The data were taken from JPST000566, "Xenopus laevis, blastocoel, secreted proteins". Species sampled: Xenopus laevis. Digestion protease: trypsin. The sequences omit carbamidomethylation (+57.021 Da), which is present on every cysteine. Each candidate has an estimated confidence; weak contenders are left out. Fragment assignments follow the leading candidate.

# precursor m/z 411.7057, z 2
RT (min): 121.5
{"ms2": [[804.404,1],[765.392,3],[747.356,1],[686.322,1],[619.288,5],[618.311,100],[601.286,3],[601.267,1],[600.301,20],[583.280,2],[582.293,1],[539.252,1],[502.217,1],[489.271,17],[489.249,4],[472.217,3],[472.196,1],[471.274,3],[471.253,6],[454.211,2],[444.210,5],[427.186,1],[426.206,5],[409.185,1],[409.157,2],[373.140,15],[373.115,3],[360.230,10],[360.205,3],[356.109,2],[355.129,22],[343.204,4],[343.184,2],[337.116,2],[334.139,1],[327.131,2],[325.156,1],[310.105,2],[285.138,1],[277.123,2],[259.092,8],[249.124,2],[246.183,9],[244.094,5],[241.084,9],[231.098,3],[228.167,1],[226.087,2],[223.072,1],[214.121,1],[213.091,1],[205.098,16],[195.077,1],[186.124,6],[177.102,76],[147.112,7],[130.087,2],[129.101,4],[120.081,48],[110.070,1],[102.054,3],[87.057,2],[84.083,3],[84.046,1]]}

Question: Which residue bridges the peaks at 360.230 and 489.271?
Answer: Gap 129.041: glutamate (E), residue mass 129.043.

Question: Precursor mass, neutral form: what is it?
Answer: Result 821.397 Da; calc: (m/z − 1.00728) × 2.

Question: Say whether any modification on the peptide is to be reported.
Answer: No, none.

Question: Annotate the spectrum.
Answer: 147.112 [y1 +K], 246.183 [y2 +V], 360.230 [y3 +N], 489.271 [y4 +E], 618.311 [y5 +E], 765.392 [y6 +F], 205.098 [b2 +GF], 334.139 [b3 +E], 129.101 [y1-H2O], 130.087 [y1-NH3], 343.204 [y3-NH3], 471.253 [y4-H2O], 600.301 [y5-H2O], 601.286 [y5-NH3], 747.356 [y6-H2O], 177.102 [a2], 186.124 [internal NV-CO], 214.121 [internal NV], 226.087 [internal EN-H2O], 231.098 [internal EE-CO], 241.084 [internal EE-H2O], 244.094 [internal EN], 249.124 [internal FE-CO], 259.092 [internal EE], 277.123 [internal FE], 355.129 [internal EEN-H2O], 373.140 [internal EEN], 84.046 [imm. E-H2O], 84.083 [imm. K-NH3], 87.057 [imm. N], 102.054 [imm. E], 120.081 [imm. F]

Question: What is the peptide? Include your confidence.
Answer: GFEENVK - 99%